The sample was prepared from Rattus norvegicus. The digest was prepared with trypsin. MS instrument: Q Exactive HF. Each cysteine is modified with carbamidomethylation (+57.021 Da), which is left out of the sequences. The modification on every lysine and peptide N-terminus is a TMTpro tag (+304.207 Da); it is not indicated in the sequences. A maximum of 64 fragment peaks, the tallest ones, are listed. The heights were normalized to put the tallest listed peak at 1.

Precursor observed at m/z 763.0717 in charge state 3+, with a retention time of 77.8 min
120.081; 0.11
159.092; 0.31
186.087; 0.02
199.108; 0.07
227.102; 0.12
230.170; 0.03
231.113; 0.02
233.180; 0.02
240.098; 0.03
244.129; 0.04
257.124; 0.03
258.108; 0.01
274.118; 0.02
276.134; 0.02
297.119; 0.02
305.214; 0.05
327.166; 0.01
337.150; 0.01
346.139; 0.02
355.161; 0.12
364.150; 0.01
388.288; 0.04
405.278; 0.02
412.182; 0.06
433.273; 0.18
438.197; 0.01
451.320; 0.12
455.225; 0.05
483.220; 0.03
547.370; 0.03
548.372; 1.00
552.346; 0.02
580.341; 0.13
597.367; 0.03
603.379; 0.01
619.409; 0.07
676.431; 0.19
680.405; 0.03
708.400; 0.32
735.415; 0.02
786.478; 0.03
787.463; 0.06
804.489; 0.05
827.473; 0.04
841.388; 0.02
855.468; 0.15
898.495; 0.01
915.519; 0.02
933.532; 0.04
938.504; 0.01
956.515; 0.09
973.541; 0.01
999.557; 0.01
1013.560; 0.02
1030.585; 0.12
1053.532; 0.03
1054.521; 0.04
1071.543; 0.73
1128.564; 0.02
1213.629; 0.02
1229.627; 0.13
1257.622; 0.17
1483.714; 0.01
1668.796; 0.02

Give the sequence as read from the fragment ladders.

The precursor sits at m/z 763.0717 with charge 3+, so the neutral mass is 2286.193 Da.

Starting from water plus a proton (19.018), the y series reads from the C-terminus:
y1 451.320: +432.302 = K(+304.21)
y2 548.372: +97.052 = P
y3 619.409: +71.037 = A
y4 676.431: +57.022 = G
y5 804.489: +128.058 = Q
y6 933.532: +129.043 = E
y7 1030.585: +97.053 = P
What remains between the final y ion and the whole peptide (MH+)? 1256.62 = a gap of unknown composition

Start at 1.007 (a proton) and follow the b series from the N-terminus:
b1 433.273: +432.266 = Q with the terminal +304.21
b2 580.341: +147.068 = F
b3 708.400: +128.059 = Q
b4 855.468: +147.068 = F
b5 956.515: +101.047 = T
b6 1071.543: +115.028 = D
b7 1257.622: +186.079 = W
b9 1483.714: +226.092 = a gap that may be E + P (this step gives no order)
b11 1668.796: +185.082 = a gap that may be A + N, or G + Q (this step gives no order)
From the final b ion to the full peptide (MH+, water subtracted): 600.39 = a gap of unknown composition

QFQFTDWPEQGAPK is the matched peptide, and its calculated mass is 2286.193 Da.

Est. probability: 0.99
Interpreted peaks: 451.320: y1 | 548.372: y2 | 619.409: y3 | 676.431: y4 | 804.489: y5 | 933.532: y6 | 1030.585: y7 | 433.273: b1 | 580.341: b2 | 708.400: b3 | 855.468: b4 | 956.515: b5 | 1071.543: b6 | 1257.622: b7 | 1483.714: b9 | 1668.796: b11 | 787.463: y5-NH3 | 915.519: y6-H2O | 1013.560: y7-NH3 | 938.504: b5-H2O | 1053.532: b6-H2O | 1054.521: b6-NH3 | 405.278: a1 | 552.346: a2 | 680.405: a3 | 827.473: a4 | 1229.627: a7 | 186.087: QG internal | 199.108: PE-CO internal | 227.102: PE internal | 240.098: EQ-H2O internal | 257.124: QGA internal | 258.108: EQ internal | 276.134: FQ internal | 337.150: PEQ-H2O internal | 346.139: FTD-H2O internal | 355.161: PEQ internal | 364.150: FTD internal | 412.182: PEQG internal | 483.220: PEQGA internal | 120.081: F immonium | 159.092: W immonium | 305.214: tag ion